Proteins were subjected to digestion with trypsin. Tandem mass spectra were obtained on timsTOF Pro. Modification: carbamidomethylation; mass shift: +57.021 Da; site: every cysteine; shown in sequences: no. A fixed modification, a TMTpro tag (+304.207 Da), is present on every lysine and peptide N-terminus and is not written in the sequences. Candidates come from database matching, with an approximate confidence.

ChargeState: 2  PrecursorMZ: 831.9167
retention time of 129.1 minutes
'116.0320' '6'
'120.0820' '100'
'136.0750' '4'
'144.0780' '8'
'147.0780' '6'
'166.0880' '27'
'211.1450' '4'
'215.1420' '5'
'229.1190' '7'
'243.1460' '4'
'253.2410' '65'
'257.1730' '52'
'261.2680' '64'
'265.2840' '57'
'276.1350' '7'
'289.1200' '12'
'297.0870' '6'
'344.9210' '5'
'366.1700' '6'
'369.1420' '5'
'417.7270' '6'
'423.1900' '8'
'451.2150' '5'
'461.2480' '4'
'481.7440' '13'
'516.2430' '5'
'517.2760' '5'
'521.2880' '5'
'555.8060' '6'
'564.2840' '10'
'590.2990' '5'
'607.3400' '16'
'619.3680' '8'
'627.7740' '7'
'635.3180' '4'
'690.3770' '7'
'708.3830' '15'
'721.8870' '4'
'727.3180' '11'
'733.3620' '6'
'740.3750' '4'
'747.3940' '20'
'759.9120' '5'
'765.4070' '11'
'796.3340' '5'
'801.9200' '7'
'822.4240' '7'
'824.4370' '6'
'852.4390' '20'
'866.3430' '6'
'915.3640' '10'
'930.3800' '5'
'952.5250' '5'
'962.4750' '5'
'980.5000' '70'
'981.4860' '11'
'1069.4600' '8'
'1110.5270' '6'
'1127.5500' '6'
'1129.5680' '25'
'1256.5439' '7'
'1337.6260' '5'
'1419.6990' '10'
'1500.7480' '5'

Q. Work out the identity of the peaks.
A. y1 = 166.0880; y3 = 423.1900; b4 = 607.3400; b5 = 708.3830; b6 = 765.4070; b7 = 852.4390; b8 = 980.5000; b9 = 1127.5500; y2-H2O = 276.1350; b5-H2O = 690.3770; b6-H2O = 747.3940; b8-H2O = 962.4750; b9-NH3 = 1110.5270; F immonium = 120.0820

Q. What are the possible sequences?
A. GGSTTGSQFLEQF, 99%

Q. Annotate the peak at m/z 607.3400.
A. m/z 607.3400 is b4: the first 4 residues (GGST), charge 1+.

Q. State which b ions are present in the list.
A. b4, b5, b6, b7, b8 and b9.

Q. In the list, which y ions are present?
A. y1 and y3.

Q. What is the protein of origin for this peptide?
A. Ubiquitin-associated protein 2-like isoform X29 (Ubap2l, A0A9J7JBD5), residues 385 to 397 (other genes whose proteins hold it: 1).